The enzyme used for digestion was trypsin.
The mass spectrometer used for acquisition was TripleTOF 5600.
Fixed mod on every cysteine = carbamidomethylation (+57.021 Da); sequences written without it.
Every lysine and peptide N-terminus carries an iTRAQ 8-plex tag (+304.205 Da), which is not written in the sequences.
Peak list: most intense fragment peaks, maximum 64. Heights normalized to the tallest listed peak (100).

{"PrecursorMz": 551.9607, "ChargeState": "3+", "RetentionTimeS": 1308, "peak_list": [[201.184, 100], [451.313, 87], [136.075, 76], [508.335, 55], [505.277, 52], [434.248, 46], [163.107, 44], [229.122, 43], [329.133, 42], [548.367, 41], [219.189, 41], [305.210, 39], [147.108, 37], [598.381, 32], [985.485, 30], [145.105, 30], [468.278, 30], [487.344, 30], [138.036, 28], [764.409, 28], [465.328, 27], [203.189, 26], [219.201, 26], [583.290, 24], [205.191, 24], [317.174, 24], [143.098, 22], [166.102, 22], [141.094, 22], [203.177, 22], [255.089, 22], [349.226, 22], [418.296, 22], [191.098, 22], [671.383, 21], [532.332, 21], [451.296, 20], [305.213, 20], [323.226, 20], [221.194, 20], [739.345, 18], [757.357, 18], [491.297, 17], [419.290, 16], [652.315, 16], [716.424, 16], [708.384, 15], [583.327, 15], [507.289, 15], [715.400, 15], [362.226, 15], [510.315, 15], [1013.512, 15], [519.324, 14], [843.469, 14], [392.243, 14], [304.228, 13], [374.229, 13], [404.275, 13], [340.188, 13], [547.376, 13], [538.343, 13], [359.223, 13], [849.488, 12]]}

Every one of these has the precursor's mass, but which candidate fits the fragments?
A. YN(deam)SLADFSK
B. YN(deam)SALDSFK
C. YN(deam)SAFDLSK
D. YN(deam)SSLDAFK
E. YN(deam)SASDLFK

D, sequence YN(deam)SSLDAFK. Matched b and y ion counts: 4 for A, 4 for B, 4 for C, 6 for D and 4 for E.

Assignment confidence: very high, 99%
Assignments:
451.313,y1
598.381,y2
468.278,b1
583.290,b2
757.357,b4
985.485,b6
652.315,b3-H2O
739.345,b4-H2O
136.075,imm. Y
305.210,whole tag